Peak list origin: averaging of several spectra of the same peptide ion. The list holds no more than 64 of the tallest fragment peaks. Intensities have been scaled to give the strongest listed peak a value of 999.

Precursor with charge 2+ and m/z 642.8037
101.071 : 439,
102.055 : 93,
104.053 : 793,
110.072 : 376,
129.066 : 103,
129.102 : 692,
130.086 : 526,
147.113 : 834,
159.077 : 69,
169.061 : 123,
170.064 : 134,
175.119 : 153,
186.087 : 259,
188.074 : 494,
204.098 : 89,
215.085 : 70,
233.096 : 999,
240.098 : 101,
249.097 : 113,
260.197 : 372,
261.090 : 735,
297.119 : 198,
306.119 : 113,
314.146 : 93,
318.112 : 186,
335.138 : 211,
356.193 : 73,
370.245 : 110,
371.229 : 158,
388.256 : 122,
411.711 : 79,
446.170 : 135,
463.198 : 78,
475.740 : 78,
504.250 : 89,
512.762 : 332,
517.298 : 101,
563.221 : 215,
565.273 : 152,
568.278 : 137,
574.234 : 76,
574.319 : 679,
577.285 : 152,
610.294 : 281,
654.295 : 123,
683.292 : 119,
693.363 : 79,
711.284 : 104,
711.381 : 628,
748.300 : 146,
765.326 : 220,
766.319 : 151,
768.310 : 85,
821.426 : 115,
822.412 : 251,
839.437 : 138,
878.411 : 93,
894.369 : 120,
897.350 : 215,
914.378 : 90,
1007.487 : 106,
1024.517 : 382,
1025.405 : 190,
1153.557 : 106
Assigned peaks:
147.113	y1
260.197	y2
388.256	y3
517.298	y4
574.319	y5
711.381	y6
356.193	y6++
839.437	y7
1024.517	y9
512.762	y9++
1153.557	y10
577.285	y10++
261.090	b2
318.112	b3
446.170	b4
574.234	b5
711.284	b6
768.310	b7
897.350	b8
1025.405	b9
129.102	y1-H2O
130.086	y1-NH3
370.245	y3-H2O
371.229	y3-NH3
693.363	y6-H2O
821.426	y7-H2O
822.412	y7-NH3
411.711	y7-NH3++
475.740	y8-NH3++
1007.487	y9-NH3
504.250	y9-NH3++
568.278	y10-H2O++
233.096	a2
683.292	a6
186.087	int. GQ
314.146	int. GQQ
101.071	Q immonium
102.055	E immonium
104.053	M immonium
110.072	H immonium
ID: MEGQQHGEQLK, 99%
Monoisotopic mass: 1283.5928 Da
Explained intensity: 76%
Cleavages seen: 10 of 10
From protein: Aromatic amino acid transport protein AroP (aroP, P15993)
Protein positions: 2-12
Taxon: Escherichia coli
Residues the ladder does not order: none

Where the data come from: The specimen is from Escherichia coli. Fragmentation | HCD.